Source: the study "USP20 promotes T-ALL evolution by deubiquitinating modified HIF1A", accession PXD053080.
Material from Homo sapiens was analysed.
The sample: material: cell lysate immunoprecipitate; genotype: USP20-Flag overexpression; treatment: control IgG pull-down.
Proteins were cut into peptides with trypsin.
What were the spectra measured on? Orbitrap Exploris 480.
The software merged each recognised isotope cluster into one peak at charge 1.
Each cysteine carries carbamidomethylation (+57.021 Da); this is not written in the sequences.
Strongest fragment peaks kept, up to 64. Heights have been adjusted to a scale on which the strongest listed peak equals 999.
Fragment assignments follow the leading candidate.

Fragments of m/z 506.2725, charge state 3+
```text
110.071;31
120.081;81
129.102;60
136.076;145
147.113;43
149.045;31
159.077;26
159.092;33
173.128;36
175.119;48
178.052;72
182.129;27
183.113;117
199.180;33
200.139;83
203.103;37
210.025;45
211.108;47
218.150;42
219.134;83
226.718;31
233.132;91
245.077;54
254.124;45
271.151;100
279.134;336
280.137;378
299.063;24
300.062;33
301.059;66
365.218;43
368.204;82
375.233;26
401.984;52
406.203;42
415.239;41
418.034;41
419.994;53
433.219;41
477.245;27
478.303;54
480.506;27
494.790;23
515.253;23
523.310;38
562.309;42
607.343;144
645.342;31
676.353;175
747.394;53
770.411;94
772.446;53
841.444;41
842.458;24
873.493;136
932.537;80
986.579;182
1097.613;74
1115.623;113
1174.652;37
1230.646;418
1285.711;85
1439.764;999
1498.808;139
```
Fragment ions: 120.081 is F immonium | 129.102 is y1-18 | 136.076 is Y immonium | 147.113 is y1 | 183.113 is y3^2+ | 200.139 is y2-18 | 218.150 is y2 | 233.132 is b4^2+ | 254.124 is b2-17 | 271.151 is b2 | 365.218 is y3 | 368.204 is b3 | 477.245 is int(PPPNA) | 478.303 is y4 | 562.309 is b5 | 607.343 is y5 | 676.353 is b6 | 747.394 is b7 | 770.411 is y6 | 841.444 is y7
Match: NRPPPNAYELFAK
Conf.: probable, 90%
Also possible: none found
Modifications: none; Formula: C70H105N19O19; Calculated monoisotopic mass: 1515.7834 Da; Backbone bonds with an ion: 11 of 12; Protein match: Protein arginine N-methyltransferase 5 (PRMT5, O14744); Species: Homo sapiens; Observed mass: 1515.796 Da; Specificity: one end was not made by the enzyme; Order not shown by the fragments: N1-R2